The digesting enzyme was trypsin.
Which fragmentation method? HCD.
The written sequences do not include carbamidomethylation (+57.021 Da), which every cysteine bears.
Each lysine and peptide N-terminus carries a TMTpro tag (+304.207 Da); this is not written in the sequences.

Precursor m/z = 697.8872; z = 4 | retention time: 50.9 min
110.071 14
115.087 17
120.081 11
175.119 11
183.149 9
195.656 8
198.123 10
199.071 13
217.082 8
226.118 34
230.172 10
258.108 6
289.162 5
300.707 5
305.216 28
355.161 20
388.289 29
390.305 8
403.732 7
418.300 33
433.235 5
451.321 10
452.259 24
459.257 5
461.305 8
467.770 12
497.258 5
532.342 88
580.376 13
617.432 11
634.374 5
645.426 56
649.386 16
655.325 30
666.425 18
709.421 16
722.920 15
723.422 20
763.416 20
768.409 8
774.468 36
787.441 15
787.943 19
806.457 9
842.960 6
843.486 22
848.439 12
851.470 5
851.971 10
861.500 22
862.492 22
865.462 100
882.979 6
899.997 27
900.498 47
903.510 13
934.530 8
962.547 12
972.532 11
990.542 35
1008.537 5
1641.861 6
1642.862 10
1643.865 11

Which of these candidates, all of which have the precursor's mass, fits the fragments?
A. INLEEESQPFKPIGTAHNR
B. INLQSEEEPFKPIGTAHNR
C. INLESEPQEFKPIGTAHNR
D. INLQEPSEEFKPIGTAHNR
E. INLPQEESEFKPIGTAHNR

Choice C (INLESEPQEFKPIGTAHNR).

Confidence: 99%
Peak identities: 110.07 imm(H) | 120.08 imm(F) | 175.12 y1 | 198.12 internal-PQ-CO | 199.07 internal-ES-H2O | 217.08 internal-ES | 226.12 internal-PQ | 258.11 internal-QE | 289.16 y2 | 305.22 cleaved tag | 355.16 internal-EPQ | 390.31 a1 | 418.30 b1 | 433.24 y8^2 | 497.26 y4 | 532.34 b2 | 580.38 internal-FK | 617.43 a3 | 645.43 b3 | 649.39 y9^2 | 655.33 y6 | 709.42 internal-EFK | 722.92 y10^2 | 723.42 y10^2 M+1 | 768.41 y7 | 774.47 b4 | 787.44 y11^2 | 787.94 y11^2 M+1 | 842.96 y12-NH3^2 | 843.49 b5-H2O | 848.44 y8-NH3 | 851.47 y12^2 | 851.97 y12^2 M+1 | 861.50 b5 | 865.46 y8 | 900.00 y13^2 | 900.50 y13^2 M+1 | 934.53 internal-PQEFK | 962.55 a6 | 972.53 b6-H2O | 990.54 b6